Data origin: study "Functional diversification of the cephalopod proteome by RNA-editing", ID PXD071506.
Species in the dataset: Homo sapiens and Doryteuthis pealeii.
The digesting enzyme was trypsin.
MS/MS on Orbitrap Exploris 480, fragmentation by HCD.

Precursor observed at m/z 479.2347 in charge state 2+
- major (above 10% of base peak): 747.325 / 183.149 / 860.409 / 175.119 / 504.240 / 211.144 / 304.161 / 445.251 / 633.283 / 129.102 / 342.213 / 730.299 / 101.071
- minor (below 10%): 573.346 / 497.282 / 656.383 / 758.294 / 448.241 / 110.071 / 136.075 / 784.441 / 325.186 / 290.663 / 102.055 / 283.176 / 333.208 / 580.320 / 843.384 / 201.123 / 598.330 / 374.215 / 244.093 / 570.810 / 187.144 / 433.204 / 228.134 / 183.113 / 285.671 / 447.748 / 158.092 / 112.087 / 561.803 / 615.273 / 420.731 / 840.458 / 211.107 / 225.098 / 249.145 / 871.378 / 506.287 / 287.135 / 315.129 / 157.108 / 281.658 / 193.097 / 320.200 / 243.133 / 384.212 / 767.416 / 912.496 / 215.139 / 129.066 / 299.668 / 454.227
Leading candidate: PLNEAEER
How sure: 99%
PTMs: none; Monoisotopic mass: 956.4563 Da; Error: -1.5 ppm; Matched intensity: 63%; Cleavages seen: 7 of 7; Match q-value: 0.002
What each peak is:
imm. E 102.055
imm. R-NH3 112.087
y1-H2O 157.108
y1-NH3 158.092
y1 175.119
a2 183.149
b2 211.144
int LN 228.134
int NE 244.093
y2-NH3 287.135
y2 304.161
int NEA 315.129
b3 325.186
y3 433.204
b4 454.227
y4 504.240
y5-H2O 615.273
y5 633.283
y6-NH3 730.299
y6 747.325
y7-NH3 843.384
y7 860.409